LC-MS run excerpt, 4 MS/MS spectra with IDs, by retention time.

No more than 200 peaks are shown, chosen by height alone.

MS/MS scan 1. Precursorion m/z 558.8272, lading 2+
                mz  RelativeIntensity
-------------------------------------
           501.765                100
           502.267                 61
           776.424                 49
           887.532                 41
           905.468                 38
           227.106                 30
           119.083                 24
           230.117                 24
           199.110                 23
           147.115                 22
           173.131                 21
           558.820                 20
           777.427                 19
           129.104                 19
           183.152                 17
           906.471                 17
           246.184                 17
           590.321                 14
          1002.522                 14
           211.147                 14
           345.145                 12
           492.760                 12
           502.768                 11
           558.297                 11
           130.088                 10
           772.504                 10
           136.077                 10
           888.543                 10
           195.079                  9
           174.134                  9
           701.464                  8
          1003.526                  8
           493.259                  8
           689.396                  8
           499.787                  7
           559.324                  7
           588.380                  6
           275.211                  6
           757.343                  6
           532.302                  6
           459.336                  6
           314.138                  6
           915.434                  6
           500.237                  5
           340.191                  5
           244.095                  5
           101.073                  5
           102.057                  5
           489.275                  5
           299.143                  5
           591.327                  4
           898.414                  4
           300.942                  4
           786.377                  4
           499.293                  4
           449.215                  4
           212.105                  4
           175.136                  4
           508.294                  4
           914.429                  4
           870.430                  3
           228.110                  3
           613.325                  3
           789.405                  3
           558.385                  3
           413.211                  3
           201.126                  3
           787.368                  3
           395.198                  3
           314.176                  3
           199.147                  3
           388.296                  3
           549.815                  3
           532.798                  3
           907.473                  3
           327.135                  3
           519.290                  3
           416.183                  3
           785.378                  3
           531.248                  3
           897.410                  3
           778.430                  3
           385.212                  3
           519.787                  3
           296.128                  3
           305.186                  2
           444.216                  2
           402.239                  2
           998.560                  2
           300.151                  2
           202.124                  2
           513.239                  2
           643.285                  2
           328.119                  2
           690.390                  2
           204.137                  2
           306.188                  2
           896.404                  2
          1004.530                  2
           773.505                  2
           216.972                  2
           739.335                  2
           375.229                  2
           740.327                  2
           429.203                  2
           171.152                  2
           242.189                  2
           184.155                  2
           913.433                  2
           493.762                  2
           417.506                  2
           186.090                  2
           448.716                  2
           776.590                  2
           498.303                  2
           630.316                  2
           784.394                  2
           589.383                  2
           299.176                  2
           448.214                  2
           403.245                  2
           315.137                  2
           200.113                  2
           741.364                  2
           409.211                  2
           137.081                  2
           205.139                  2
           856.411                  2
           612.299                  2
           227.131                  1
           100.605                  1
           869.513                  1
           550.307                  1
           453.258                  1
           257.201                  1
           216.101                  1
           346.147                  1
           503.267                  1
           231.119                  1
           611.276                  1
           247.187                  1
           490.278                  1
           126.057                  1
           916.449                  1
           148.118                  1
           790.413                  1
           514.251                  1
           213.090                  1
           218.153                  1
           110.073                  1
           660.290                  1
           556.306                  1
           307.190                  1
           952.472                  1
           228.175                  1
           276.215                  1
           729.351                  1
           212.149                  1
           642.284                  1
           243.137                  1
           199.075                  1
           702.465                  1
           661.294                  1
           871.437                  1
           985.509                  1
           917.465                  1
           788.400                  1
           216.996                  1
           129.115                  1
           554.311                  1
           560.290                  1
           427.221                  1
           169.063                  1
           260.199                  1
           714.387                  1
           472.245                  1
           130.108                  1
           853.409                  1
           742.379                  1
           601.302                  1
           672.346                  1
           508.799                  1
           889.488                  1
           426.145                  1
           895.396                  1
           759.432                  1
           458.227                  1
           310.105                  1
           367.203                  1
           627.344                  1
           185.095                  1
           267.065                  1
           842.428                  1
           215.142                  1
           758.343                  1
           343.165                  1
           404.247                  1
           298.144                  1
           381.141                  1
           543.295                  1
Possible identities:
1. TQDALEALKK (0.99)
Theoretical neutral mass: 1115.6186 Da
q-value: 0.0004
Fragment matches: 101.073 (Q immonium), 102.057 (E immonium), 129.104 (y1-H2O+), 130.088 (y1-NH3+), 130.108 (y1-H2O+ isotope), 147.115 (y1+), 148.118 (y1+ isotope), 202.124 (a2+), 212.105 (b2-H2O+), 213.090 (b2-NH3+), 230.117 (b2+), 231.119 (b2+ isotope), 257.201 (y2-H2O+), 275.211 (y2+), 276.215 (y2+ isotope), 314.176 (internal ALE), 327.135 (b3-H2O+), 328.119 (b3-NH3+), 345.145 (b3+), 346.147 (b3+ isotope), 385.212 (internal ALEA), 388.296 (y3+), 416.183 (b4+), 429.203 (internal DALE), 459.336 (y4+), 499.293 (y9-H2O++), 499.787 (y9-NH3++), 508.294 (y9++), 508.799 (y9++ isotope), 549.815 (prec-H2O++), 550.307 (prec-NH3++), 558.820 (prec++), 559.324 (prec++ isotope), 588.380 (y5+), 589.383 (y5+ isotope), 701.464 (y6+), 702.465 (y6+ isotope), 729.351 (b7+), 772.504 (y7+), 773.505 (y7+ isotope), 842.428 (b8+), 869.513 (y8-H2O+), 887.532 (y8+), 888.543 (y8+ isotope), 998.560 (y9-NH3+)

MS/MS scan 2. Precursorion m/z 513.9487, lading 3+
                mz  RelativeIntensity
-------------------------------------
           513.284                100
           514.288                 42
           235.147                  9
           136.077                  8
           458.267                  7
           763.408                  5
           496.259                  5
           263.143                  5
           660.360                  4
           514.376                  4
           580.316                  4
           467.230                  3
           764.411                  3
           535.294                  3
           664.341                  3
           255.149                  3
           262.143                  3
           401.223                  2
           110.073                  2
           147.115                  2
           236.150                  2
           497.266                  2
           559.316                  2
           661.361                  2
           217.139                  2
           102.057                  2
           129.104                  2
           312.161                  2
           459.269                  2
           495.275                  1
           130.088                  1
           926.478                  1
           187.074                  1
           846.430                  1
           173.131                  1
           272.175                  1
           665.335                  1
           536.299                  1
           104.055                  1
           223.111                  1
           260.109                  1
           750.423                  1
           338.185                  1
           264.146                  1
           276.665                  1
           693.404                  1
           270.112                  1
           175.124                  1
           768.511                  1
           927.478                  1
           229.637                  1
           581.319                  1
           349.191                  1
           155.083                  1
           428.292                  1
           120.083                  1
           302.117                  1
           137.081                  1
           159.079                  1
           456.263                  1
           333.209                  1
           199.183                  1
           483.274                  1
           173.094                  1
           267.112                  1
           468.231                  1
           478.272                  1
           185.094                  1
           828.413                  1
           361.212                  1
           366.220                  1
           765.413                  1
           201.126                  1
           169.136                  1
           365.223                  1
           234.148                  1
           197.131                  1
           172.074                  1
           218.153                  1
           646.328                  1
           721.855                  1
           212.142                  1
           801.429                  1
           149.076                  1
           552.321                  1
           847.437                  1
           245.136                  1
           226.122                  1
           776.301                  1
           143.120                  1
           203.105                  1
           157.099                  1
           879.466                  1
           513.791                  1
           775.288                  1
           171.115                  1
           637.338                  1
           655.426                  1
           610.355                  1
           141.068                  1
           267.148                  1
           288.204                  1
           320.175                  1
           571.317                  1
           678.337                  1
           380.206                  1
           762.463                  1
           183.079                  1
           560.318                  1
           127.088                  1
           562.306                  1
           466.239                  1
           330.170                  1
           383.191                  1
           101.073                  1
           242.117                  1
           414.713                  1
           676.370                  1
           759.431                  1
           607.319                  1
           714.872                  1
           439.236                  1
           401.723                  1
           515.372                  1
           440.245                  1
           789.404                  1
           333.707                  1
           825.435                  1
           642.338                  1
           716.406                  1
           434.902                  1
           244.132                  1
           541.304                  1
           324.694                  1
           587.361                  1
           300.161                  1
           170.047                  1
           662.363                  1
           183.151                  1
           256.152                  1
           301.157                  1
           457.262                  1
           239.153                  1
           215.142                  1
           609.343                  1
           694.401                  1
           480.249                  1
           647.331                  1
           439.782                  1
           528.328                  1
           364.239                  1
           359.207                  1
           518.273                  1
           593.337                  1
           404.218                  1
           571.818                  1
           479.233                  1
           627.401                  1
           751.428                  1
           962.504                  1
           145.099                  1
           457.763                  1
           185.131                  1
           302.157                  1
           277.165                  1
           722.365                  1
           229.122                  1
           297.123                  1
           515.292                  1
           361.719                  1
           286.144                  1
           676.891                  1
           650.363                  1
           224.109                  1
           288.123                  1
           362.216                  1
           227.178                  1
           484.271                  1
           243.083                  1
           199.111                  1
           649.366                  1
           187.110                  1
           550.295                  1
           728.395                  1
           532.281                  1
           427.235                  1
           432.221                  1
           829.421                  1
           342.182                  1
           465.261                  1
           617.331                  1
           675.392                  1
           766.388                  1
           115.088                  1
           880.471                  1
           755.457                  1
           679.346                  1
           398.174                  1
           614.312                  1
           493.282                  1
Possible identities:
1. SIHELLGETTPVDK as its M+1 isotope (0.99)
Theoretical neutral mass: 1537.7988 Da
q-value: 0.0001
Source protein: CDP-glycerol:poly(Glycerophosphate) glycerophosphotransferase (C122C_1347, A0ABM9V7V1)
Position in protein: 766-779
Protein's organism: Leuconostoc gasicomitatum
Fragment matches: 102.057 (E immonium), 110.073 (H immonium), 129.104 (y1-H2O+), 130.088 (y1-NH3+), 147.115 (y1+), 173.131 (a2+), 201.126 (b2+), 229.637 (y4++), 244.132 (y2-H2O+), 262.143 (y2+), 270.112 (internal GET-H2O), 288.123 (internal GET), 300.161 (internal LGE), 312.161 (internal PVD), 320.175 (b3-H2O+), 338.185 (b3+), 361.212 (y3+), 362.216 (y3+ isotope), 401.223 (y11+++), 414.713 (y8-H2O++), 439.236 (a4+), 458.267 (y4+), 459.269 (y4+ isotope), 467.230 (b4+), 468.231 (b4+ isotope), 493.282 (internal IHEL), 532.281 (b10-H2O++), 541.304 (y5-H2O+), 552.321 (a5+), 559.316 (y5+), 560.318 (y5+ isotope), 562.306 (b5-H2O+), 580.316 (b5+), 581.319 (b5+ isotope), 660.360 (y6+), 661.361 (y6+ isotope), 662.363 (y6+ 2nd isotope), 675.392 (b6-H2O+), 693.404 (b6+), 694.401 (b6+ isotope), 750.423 (b7+), 751.428 (b7+ isotope), 789.404 (y7+), 828.413 (y8-H2O+), 829.421 (y8-H2O+ isotope), 846.430 (y8+), 847.437 (y8+ isotope), 879.466 (b8+), 880.471 (b8+ isotope), 962.504 (b9-H2O+)

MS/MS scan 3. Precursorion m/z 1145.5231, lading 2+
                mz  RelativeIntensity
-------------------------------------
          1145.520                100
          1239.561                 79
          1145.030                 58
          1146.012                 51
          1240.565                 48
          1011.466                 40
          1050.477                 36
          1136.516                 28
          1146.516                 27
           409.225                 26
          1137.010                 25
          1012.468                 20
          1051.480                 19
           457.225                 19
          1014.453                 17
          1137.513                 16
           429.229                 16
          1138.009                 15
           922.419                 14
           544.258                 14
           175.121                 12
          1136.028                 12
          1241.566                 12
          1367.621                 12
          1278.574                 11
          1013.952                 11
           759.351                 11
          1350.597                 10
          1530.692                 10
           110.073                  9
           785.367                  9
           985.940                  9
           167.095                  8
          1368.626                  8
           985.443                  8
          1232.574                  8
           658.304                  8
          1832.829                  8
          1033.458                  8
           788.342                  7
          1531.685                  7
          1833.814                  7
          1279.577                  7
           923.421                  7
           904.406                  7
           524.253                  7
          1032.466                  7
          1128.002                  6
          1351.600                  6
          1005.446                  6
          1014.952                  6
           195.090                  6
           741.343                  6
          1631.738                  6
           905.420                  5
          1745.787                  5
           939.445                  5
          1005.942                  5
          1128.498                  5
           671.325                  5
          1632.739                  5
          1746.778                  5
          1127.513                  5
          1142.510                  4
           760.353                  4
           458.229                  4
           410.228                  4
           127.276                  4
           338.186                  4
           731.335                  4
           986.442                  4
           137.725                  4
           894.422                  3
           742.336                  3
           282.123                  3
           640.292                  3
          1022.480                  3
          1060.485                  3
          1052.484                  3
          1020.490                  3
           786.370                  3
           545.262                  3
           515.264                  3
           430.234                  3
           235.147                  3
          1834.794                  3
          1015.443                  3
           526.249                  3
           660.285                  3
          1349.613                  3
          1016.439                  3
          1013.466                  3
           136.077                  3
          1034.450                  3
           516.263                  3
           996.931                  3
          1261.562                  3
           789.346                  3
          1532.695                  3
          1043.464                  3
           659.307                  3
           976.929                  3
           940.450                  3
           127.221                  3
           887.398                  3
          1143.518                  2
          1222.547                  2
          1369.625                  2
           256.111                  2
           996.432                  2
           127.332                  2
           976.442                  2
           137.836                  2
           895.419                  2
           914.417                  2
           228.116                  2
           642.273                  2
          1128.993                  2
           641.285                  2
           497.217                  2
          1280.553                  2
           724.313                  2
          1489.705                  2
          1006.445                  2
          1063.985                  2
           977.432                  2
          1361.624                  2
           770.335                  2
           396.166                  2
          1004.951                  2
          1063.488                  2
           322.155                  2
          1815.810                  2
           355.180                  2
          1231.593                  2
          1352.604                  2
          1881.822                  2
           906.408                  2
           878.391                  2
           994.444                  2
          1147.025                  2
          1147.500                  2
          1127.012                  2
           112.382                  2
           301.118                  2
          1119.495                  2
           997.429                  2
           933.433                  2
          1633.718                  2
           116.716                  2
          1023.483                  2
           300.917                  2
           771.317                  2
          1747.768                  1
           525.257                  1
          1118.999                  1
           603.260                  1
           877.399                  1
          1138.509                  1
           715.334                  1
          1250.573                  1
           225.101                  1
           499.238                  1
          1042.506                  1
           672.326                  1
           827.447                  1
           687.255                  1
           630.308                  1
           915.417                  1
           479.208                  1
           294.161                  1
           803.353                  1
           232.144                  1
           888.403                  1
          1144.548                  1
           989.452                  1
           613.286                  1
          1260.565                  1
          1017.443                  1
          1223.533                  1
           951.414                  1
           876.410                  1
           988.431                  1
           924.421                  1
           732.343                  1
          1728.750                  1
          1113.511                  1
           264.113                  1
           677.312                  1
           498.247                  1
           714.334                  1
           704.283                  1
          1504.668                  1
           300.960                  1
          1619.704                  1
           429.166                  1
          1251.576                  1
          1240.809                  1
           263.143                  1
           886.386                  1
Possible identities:
1. YVGHSNTYQPMPENFDAYR as its M+1 isotope (0.99)
Theoretical neutral mass: 2287.9957 Da
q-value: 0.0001
Fragment matches: 110.073 (H immonium), 136.077 (Y immonium), 167.095 (internal GH-CO), 175.121 (y1+), 195.090 (internal GH), 225.101 (internal HS), 235.147 (a2+), 263.143 (b2+), 264.113 (internal GHS-H2O), 282.123 (internal GHS), 294.161 (internal VGH), 338.186 (y2+), 396.166 (internal GHSN), 409.225 (y3+), 410.228 (y3+ isotope), 429.229 (a4+), 430.234 (a4+ isotope), 457.225 (b4+), 458.229 (b4+ isotope), 516.263 (a5+), 524.253 (y4+), 525.257 (y4+ isotope), 526.249 (b5-H2O+), 544.258 (b5+), 545.262 (b5+ isotope), 630.308 (a6+), 640.292 (b6-H2O+), 658.304 (b6+), 659.307 (b6+ isotope), 671.325 (y5+), 672.326 (y5+ isotope), 741.343 (b7-H2O+), 759.351 (b7+), 760.353 (b7+ isotope), 785.367 (y6+), 786.370 (y6+ isotope), 894.422 (a8+), 895.419 (a8+ isotope), 904.406 (b8-H2O+), 914.417 (y7+), 915.417 (y7+ isotope), 922.419 (b8+), 923.421 (b8+ isotope), 924.421 (b8+ 2nd isotope), 976.442 (y16-H2O++), 976.929 (y16-NH3++), 977.432 (y16-NH3++ isotope), 985.443 (y16++), 985.940 (y16++ isotope), 986.442 (y16++ 2nd isotope), 994.444 (y8-NH3+), 1004.951 (y17-H2O++), 1005.446 (y17-NH3++), 1005.942 (y17-NH3++ isotope), 1006.445 (y17-NH3++ 2nd isotope), 1011.466 (y8+), 1012.468 (y8+ isotope), 1013.466 (y8+ 2nd isotope), 1013.952 (y17++), 1014.453 (y17++ isotope), 1014.952 (y17++ 2nd isotope), 1022.480 (a9+), 1023.483 (a9+ isotope), 1032.466 (b9-H2O+), 1033.458 (b9-NH3+), 1050.477 (b9+), 1051.480 (b9+ isotope), 1052.484 (b9+ 2nd isotope), 1063.488 (y18++), 1063.985 (y18++ isotope), 1136.516 (prec-NH3++), 1137.010 (prec-NH3++ isotope), 1137.513 (prec-NH3++ 2nd isotope), 1138.009 (prec-NH3++ 3rd isotope), 1142.510 (y9+), 1143.518 (y9+ isotope), 1222.547 (y10-NH3+), 1239.561 (y10+), 1240.565 (y10+ isotope), 1241.566 (y10+ 2nd isotope), 1250.573 (a11+), 1251.576 (a11+ isotope), 1260.565 (b11-H2O+), 1261.562 (b11-H2O+ isotope), 1278.574 (b11+), 1279.577 (b11+ isotope), 1349.613 (y11-H2O+), 1350.597 (y11-NH3+), 1351.600 (y11-NH3+ isotope), 1352.604 (y11-NH3+ 2nd isotope), 1367.621 (y11+), 1368.626 (y11+ isotope), 1369.625 (y11+ 2nd isotope), 1504.668 (b13+), 1530.692 (y12+), 1531.685 (y12+ isotope), 1532.695 (y12+ 2nd isotope), 1631.738 (y13+), 1632.739 (y13+ isotope), 1728.750 (y14-NH3+), 1745.787 (y14+), 1746.778 (y14+ isotope), 1747.768 (y14+ 2nd isotope), 1832.829 (y15+)

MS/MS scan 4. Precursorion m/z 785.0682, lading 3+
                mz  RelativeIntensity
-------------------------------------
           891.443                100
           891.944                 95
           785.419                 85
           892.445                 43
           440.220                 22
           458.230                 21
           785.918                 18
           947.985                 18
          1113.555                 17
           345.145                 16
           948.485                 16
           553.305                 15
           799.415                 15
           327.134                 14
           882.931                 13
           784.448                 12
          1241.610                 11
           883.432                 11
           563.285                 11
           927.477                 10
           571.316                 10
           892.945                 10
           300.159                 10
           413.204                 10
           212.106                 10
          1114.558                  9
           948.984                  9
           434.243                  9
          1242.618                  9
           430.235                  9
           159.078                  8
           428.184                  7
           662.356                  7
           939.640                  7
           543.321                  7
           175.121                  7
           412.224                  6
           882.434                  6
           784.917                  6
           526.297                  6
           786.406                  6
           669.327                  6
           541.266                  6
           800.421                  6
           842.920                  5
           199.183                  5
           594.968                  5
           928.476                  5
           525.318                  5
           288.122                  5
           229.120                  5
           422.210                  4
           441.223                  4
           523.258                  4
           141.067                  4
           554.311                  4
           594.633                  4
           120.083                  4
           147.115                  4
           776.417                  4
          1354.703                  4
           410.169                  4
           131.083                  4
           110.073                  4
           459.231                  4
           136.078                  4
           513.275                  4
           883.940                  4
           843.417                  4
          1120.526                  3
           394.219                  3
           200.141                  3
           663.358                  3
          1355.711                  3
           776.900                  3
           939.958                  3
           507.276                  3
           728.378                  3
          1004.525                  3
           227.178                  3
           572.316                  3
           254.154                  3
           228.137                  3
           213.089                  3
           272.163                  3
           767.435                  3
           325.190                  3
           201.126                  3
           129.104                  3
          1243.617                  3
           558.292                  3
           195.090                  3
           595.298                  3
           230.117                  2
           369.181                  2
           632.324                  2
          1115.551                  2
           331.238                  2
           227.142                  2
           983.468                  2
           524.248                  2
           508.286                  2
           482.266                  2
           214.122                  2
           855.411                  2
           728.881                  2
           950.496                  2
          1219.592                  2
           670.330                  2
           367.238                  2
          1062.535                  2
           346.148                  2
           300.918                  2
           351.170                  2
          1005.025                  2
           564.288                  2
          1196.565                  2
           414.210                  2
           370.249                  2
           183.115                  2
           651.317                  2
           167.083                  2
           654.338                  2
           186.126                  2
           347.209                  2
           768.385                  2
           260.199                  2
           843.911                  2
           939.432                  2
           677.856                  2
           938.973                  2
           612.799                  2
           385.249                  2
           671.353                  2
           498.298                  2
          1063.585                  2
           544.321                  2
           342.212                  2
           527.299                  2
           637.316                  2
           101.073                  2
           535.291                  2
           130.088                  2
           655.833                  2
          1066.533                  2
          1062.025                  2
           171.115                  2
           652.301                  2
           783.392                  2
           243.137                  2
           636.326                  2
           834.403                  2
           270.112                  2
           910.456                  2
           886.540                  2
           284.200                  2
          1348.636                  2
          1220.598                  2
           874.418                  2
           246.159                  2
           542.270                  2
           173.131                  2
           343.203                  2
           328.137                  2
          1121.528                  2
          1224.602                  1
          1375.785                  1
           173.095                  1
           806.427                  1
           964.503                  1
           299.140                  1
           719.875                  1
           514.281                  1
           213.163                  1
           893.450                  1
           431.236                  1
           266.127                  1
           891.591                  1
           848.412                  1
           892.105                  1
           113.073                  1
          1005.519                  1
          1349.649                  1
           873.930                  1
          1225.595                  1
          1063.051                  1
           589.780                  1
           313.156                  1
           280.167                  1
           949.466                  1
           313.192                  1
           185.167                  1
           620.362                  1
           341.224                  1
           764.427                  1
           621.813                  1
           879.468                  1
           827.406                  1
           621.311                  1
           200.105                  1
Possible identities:
1. GTADLLPDNTLQWQHVESTAR as its M+1 isotope (0.99)
Theoretical neutral mass: 2351.1506 Da
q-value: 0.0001
Source protein: Histidine--tRNA ligase (hisS, A0A9Q3XUP9)
Position in protein: 11-31
Protein's organism: Leuconostoc gasicomitatum
Fragment matches: 101.073 (Q immonium), 110.073 (H immonium), 131.083 (a2+), 141.067 (b2-H2O+), 159.078 (b2+), 173.095 (internal TA), 175.121 (y1+), 199.183 (internal LL-CO), 201.126 (internal DL-CO), 212.106 (b3-H2O+), 213.089 (internal PD), 227.178 (internal LL), 229.120 (internal DL), 230.117 (b3+), 246.159 (y2+), 266.127 (internal QH), 270.112 (internal TAD-H2O), 288.122 (internal TAD), 300.159 (internal ADL), 325.190 (internal TLQ-H2O), 327.134 (b4-H2O+), 328.137 (b4-H2O+ isotope), 343.203 (internal TLQ), 345.145 (b4+), 346.148 (b4+ isotope), 347.209 (y3+), 428.184 (internal PDNT), 430.235 (a5+), 431.236 (a5+ isotope), 434.243 (y4+), 440.220 (b5-H2O+), 441.223 (b5-H2O+ isotope), 458.230 (b5+), 459.231 (b5+ isotope), 541.266 (internal PDNTL), 542.270 (internal PDNTL isotope), 543.321 (a6+), 544.321 (a6+ isotope), 553.305 (b6-H2O+), 554.311 (b6-H2O+ isotope), 563.285 (y5+), 564.288 (y5+ isotope), 571.316 (b6+), 572.316 (b6+ isotope), 612.799 (y10-NH3++), 621.311 (y10++), 621.813 (y10++ isotope), 662.356 (y6+), 663.358 (y6+ isotope), 669.327 (internal PDNTLQ), 670.330 (internal PDNTLQ isotope), 677.856 (y11++), 728.378 (y12++), 728.881 (y12++ isotope), 783.392 (b8+), 799.415 (y7+), 800.421 (y7+ isotope), 834.403 (y14-NH3++), 842.920 (y14++), 843.417 (y14++ isotope), 843.911 (y14++ 2nd isotope), 882.434 (y15-H2O++), 882.931 (y15-NH3++), 883.432 (y15-NH3++ isotope), 883.940 (y15-NH3++ 2nd isotope), 891.443 (y15++), 891.944 (y15++ isotope), 892.445 (y15++ 2nd isotope), 892.945 (y15++ 3rd isotope), 910.456 (y8-NH3+), 927.477 (y8+), 928.476 (y8+ isotope), 938.973 (y16-H2O++), 947.985 (y16++), 948.485 (y16++ isotope), 948.984 (y16++ 2nd isotope), 1004.525 (y17++), 1005.025 (y17++ isotope), 1005.519 (y17++ 2nd isotope), 1113.555 (y9+), 1114.558 (y9+ isotope), 1224.602 (y10-NH3+), 1225.595 (y10-NH3+ isotope), 1241.610 (y10+), 1242.618 (y10+ isotope), 1243.617 (y10+ 2nd isotope), 1354.703 (y11+), 1355.711 (y11+ isotope)

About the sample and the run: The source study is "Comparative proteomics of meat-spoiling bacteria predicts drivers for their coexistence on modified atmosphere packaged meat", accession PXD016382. Experimental condition: material: bacterial cells; medium: meat simulation medium; time: exponential growth phase. Proteins were digested with trypsin. For these measurements the instrument was Q Exactive HF-X and fragmentation was done by HCD.